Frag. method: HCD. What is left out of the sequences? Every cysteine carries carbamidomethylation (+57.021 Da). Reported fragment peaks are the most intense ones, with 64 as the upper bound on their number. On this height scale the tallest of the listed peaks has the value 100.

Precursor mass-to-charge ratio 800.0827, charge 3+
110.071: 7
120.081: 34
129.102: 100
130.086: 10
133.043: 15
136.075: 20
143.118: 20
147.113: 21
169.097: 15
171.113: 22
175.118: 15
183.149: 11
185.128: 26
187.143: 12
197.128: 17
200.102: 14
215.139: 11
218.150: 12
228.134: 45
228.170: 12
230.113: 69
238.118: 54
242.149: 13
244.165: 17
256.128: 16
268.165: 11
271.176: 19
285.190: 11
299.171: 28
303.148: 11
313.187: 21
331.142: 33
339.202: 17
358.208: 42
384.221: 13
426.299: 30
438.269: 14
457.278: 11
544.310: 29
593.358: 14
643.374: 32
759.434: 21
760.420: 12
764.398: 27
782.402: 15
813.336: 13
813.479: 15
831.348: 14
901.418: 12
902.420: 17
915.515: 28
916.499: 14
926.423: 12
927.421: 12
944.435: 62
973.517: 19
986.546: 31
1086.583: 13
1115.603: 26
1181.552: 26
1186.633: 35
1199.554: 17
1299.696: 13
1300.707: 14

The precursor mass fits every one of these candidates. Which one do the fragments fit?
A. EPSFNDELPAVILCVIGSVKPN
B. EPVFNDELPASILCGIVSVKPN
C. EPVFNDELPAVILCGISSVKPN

B, peptide EPVFNDELPASILCGIVSVKPN.

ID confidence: 99%
Identified fragments: 120.08 F immonium, 133.04 C(cam) immonium, 230.11 y2, 238.12 PAS-18 internal, 256.13 PAS internal, 313.19 y6-18^2, 331.14 LCG internal, 358.21 y3, 457.28 y4, 544.31 y5, 643.37 y6, 813.34 b7-18, 813.48 y8, 831.35 b7, 926.42 b8-18, 927.42 b8-17, 944.44 b8, 973.52 y9, 1086.58 y10, 1181.55 b11-18, 1199.55 b11